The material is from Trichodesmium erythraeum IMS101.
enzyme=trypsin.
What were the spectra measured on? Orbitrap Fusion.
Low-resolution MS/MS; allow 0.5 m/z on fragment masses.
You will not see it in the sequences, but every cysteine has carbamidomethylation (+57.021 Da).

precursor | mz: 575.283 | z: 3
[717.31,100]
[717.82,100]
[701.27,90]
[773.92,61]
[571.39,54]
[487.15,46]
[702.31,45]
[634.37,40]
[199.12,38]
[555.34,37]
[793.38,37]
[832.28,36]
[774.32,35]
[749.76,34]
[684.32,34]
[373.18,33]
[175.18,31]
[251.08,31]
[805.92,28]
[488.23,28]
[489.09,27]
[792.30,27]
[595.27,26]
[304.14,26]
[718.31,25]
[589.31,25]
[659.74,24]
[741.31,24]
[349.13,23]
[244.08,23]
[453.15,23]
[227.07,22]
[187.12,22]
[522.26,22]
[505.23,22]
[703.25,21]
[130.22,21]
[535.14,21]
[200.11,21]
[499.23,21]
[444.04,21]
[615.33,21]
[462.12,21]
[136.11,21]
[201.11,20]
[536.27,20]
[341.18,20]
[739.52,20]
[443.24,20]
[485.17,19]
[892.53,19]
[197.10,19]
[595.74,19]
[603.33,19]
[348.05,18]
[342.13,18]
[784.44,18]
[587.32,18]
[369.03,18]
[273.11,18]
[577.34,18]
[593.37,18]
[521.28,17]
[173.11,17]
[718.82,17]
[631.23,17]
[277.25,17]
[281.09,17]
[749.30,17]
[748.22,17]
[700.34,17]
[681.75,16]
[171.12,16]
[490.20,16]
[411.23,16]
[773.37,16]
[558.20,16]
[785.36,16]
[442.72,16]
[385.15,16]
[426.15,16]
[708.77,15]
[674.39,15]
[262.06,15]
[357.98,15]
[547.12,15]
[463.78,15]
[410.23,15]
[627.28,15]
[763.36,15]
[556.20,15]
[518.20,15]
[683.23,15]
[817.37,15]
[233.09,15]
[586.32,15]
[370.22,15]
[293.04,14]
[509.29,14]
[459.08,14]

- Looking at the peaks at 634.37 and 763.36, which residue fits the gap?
  The difference is 128.99, which corresponds to glutamate (E), residue mass 129.04.

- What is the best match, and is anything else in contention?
  NRDTVDMEEFNLLK (0.98)

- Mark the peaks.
  244.08: b4 2+ or y4 2+ | 373.18: y3 | 487.15: b4 | 586.32: b5 | 634.37: y5 | 683.23: b6-H2O | 701.27: b6 | 702.31: b6 M+1 | 763.36: y6 | 832.28: b7